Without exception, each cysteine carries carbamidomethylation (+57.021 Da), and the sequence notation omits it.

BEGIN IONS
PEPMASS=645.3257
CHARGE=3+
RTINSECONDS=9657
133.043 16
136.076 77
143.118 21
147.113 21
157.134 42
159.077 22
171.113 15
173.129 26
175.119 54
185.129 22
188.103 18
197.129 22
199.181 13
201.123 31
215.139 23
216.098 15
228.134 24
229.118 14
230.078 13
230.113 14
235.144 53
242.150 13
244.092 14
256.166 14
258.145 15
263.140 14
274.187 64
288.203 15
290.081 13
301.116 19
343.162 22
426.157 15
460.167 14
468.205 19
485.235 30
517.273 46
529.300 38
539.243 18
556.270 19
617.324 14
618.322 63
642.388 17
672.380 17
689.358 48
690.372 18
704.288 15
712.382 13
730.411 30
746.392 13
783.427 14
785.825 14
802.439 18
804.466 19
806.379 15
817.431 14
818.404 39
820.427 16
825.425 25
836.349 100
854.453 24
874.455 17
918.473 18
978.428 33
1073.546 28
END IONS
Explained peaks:
- 274.19: y2
- 618.32: y6
- 175.12: y1
- 689.36: y7
- 517.27: y5
- 818.40: y8
- 978.43: y9
- 201.12: b2
- 173.13: a2
- 343.16: internal GADV
- 133.04: imm C(cam)
- 258.15: internal SVA
- 256.17: internal AAL
- 230.11: internal ATG
- 244.09: internal GAD
- 242.15: internal VAA
Ranking:
  ISSINSVAALCEATGADVR [fairly high, 90%]
Theoretical neutral mass: 1932.9575 Da | Share of listed intensity explained: 32% | Backbone bonds with an ion: 8 of 18 | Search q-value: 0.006 | Order taken from the database: I1-S2, S3-L10, G15-D17

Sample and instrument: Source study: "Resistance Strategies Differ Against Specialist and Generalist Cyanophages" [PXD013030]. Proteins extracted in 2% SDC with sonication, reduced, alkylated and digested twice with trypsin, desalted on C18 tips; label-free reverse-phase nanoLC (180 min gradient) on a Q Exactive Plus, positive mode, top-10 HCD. Sample details: organism: Synechococcus; treatment: cyanophage infection. Cleavage enzyme: trypsin. The technique used to fragment the peptides was HCD.